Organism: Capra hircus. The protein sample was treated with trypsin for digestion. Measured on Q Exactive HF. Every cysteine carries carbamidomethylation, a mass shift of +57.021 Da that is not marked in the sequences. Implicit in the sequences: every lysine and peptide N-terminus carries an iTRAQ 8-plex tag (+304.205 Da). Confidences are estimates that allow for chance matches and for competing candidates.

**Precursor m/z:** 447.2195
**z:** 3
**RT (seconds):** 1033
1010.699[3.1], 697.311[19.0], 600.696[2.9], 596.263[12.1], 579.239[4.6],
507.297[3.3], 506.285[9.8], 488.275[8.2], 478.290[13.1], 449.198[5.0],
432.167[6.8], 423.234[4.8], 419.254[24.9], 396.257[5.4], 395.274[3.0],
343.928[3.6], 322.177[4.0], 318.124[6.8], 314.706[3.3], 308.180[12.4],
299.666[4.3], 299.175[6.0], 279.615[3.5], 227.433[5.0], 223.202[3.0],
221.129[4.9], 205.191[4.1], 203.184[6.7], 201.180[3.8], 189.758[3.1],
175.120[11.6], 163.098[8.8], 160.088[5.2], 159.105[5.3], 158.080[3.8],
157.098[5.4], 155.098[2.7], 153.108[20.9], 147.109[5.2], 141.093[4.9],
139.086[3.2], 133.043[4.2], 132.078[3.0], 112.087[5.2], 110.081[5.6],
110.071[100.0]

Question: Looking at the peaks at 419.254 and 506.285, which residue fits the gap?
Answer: Peak-to-peak difference 87.031; matches serine (S), residue mass 87.032.

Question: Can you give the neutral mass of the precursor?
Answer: 1338.637 Da, i.e. (m/z − 1.00728) × 3.

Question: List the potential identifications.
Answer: NSHTFNCR (0.99)

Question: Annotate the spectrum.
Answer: y1 = 175.120, y3 = 449.198, y4 = 596.263, y5 = 697.311, b1 = 419.254, b2 = 506.285, b3^2 = 322.177, y2-NH3 = 318.124, y3-NH3 = 432.167, y4-NH3 = 579.239, b2-H2O = 488.275, a2 = 478.290, immonium H = 110.071, immonium R-NH3 = 112.087, immonium C(cam) = 133.043